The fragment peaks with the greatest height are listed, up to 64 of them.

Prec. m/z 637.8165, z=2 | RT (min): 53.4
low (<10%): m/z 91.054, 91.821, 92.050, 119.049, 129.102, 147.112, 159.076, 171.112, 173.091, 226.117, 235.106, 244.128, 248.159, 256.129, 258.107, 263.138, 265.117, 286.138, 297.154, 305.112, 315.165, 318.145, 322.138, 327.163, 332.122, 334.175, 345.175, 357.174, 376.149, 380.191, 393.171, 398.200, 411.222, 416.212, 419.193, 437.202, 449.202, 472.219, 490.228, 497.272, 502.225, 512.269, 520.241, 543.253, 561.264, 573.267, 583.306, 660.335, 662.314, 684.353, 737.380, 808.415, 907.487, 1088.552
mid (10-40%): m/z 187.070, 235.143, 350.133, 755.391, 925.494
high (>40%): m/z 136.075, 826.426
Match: DAYVAATATYTK
P(correct): 99%
PTMs: none
Molecular formula: C57H87N13O20
Calculated monoisotopic mass: 1273.6190 Da
Explained intensity: 88%
Bond coverage: 10 of 11
Residues whose order the peaks leave open: D1-A2
Labelled peaks:
imm(Y) 136.08
y8 826.43
b3 350.13
y9 925.49
y7 755.39
YV-CO internal 235.14
b2 187.07
y6 684.35
y3 411.22
a2 159.08
y4 512.27
y2 248.16
y5 583.31
YV internal 263.14
y8-H2O 808.42
b4 449.20
y1 147.11
y7-H2O 737.38
y1-H2O 129.10
AYV internal 334.18
y10 1088.55
y9-H2O 907.49
b5 520.24
AY internal 235.11
AT internal 173.09
AAT-H2O internal 226.12
AATA internal 315.17
TATY internal 437.20
TY internal 265.12
a3 322.14
b3-H2O 332.12
b6-H2O 573.27
VA internal 171.11
ATAT internal 345.18
b5-H2O 502.23
AAT internal 244.13

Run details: The sample: organism: bacterioplankton community (unclassified bacteria); material: seawater, 0.2-3 µm filter fraction (free-living bacteria); setting: coastal North Sea, 1 m depth, spring phytoplankton bloom; time: sampling day 7; time of day: 9 pm (late); fraction: gel slice 20. Proteolysis was carried out with trypsin. Acquisition details: instrument Q Exactive, fragmentation HCD.